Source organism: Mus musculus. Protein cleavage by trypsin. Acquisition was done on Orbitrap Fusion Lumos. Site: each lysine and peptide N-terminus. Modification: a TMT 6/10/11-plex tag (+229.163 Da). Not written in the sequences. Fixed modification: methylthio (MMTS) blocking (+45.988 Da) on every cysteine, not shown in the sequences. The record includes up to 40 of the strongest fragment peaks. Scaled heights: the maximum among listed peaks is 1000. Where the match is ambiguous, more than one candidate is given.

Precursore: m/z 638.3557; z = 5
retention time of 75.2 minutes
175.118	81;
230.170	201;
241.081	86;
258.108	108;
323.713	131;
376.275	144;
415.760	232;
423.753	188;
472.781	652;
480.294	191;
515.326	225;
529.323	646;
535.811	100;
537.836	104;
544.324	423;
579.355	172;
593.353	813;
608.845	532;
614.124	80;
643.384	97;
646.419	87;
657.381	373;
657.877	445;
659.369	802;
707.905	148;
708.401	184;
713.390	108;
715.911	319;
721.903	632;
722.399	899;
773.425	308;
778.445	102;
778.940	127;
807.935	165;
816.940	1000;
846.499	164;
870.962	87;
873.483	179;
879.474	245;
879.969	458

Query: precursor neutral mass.
Mass (neutral) 3186.742 Da, computed as (m/z − 1.00728) × 5.

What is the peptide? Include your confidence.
{"ENKNLQQEISDLTEQIAEGGKR": "99%"}

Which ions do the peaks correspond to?
175.118 is y(1) | 646.419 is y(4) | 323.713 is y(4) 2+ | 846.499 is y(6) | 423.753 is y(6) 2+ | 480.294 is y(7) 2+ | 544.324 is y(8) 2+ | 608.845 is y(9) 2+ | 659.369 is y(10) 2+ | 715.911 is y(11) 2+ | 773.425 is y(12) 2+ | 816.940 is y(13) 2+ | 873.483 is y(14) 2+ | 415.760 is b(3) 2+ | 472.781 is b(4) 2+ | 529.323 is b(5) 2+ | 593.353 is b(6) 2+ | 657.381 is b(7) 2+ | 721.903 is b(8) 2+ | 778.445 is b(9) 2+ | 879.474 is b(11) 2+ | 535.811 is y(8)-NH3 2+ | 807.935 is y(13)-H2O 2+ | 713.390 is b(8)-NH3 2+ | 870.962 is b(11)-NH3 2+ | 258.108 is int QE | 230.170 is cleaved tag | 657.877 is b(7) 2+ iso1 | 722.399 is b(8) 2+ iso1 | 778.940 is b(9) 2+ iso1 | 879.969 is b(11) 2+ iso1

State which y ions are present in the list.
y1, y4, y6, y7, y8, y9, y10, y11, y12, y13 and y14.

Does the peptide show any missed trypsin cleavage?
n = 2; after K3 and K21.

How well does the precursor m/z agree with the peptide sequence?
A theoretical m/z of 638.3563 puts the error at -1.0 ppm.